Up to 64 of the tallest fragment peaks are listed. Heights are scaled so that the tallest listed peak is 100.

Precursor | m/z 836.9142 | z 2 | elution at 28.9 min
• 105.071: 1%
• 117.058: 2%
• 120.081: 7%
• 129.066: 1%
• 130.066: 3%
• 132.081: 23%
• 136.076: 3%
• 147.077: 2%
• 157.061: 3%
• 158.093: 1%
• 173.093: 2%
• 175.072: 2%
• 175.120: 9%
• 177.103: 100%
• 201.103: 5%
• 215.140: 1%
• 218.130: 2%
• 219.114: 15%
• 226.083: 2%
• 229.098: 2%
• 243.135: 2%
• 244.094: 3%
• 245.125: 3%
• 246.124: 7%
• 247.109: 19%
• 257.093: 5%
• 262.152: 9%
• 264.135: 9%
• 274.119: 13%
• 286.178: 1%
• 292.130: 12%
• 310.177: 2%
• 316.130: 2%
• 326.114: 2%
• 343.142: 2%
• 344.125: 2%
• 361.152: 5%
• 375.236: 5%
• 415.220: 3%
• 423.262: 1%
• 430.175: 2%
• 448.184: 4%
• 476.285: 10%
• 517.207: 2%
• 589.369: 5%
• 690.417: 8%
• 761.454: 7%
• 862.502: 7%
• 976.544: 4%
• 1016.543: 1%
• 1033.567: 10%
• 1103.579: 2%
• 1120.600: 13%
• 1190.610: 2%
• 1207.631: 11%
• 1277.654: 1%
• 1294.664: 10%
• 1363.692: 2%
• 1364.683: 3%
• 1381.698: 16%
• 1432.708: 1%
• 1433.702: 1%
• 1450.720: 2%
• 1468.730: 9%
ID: [+57.0215]-FSSSSSGNTATLTISR
Posterior probability: 80%
Fragment annotation:
m/z 177.103: a1
m/z 1381.698: y14
m/z 274.119: b2-18
m/z 1120.600: y11
m/z 292.130: b2
m/z 1207.631: y12
m/z 1033.567: y10
m/z 476.285: y4
m/z 1294.664: y13
m/z 262.152: y2
m/z 264.135: a2
m/z 175.120: y1
m/z 1468.730: y15
m/z 690.417: y6
m/z 761.454: y7
m/z 120.081: imm F
m/z 862.502: y8
m/z 589.369: y5
m/z 375.236: y3
m/z 361.152: b3-18
m/z 976.544: y9
m/z 448.184: b4-18
m/z 245.125: y2-17
m/z 157.061: SS-18 internal
m/z 175.072: SS internal
m/z 173.093: TA internal
m/z 1450.720: y15-18
m/z 1363.692: y14-18
m/z 1190.610: y12-17
m/z 1103.579: y11-17
m/z 147.077: SS-28 internal
m/z 286.178: ATL internal
m/z 158.093: y1-17
m/z 1016.543: y10-17
m/z 215.140: TL internal

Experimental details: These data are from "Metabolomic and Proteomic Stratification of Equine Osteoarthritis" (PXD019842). Derived from Equus caballus. Experimental condition: material: synovial fluid; extract: native (no depletion). Proteins were cut into peptides with trypsin. Recorded on Q Exactive.